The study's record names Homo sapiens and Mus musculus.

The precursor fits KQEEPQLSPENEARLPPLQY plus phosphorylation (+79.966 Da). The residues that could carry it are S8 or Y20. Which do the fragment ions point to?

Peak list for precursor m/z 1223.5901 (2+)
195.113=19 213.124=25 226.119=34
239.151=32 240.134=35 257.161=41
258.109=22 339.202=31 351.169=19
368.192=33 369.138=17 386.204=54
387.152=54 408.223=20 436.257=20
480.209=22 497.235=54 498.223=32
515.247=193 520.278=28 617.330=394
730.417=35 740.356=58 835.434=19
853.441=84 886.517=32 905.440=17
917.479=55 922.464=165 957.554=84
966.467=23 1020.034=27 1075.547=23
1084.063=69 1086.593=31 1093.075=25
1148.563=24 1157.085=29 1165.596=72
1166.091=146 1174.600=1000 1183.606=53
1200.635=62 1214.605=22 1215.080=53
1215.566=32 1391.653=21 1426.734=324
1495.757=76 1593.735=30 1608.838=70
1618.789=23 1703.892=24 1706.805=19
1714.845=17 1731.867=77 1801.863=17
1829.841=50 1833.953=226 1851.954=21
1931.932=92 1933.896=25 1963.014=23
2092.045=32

Ion(s) y5 at 617.330, y8 at 957.554 and y12 at 1426.734: match for S8, no match for Y20. The modification is on S8: KQEEPQLS(ph)PENEARLPPLQY.

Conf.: firm
Identified fragments: y4 520.278, y5 617.330, y6 730.417, y7 886.517, y8 957.554, y9 1086.593, y10 1200.635, y12 1426.734, y13 1593.735, y14 1706.805, y16 1931.932, y16++ 966.467, b2 257.161, b3 386.204, b4 515.247, b6 740.356, b7 853.441, b15 1829.841, y10-NH3 1183.606, y13-H3PO4 1495.757, y14-H3PO4 1608.838, y16-H3PO4 1833.953, y16-H3PO4++ 917.479, y17-H3PO4 1963.014, y18-H3PO4 2092.045, b2-H2O 239.151, b2-NH3 240.134, b3-H2O 368.192, b4-H2O 497.235, b4-NH3 498.223, b7-H2O 835.434, b8-H3PO4 922.464, b10-H3PO4 1148.563, b12-H3PO4 1391.653, b14-H3PO4 1618.789, b15-H3PO4 1731.867, b18-H3PO4++ 1020.034, b19-H3PO4++ 1084.063, a15 1801.863, prec-H3PO4++ 1174.600, prec-NH3++ 1215.080, internal PP 195.113, internal PQ 226.119, internal QE 258.109, internal PQL 339.202, internal QEE-H2O 369.138, internal QEE 387.152, internal PPLQ 436.257, prec-NH3++ iso1 1215.566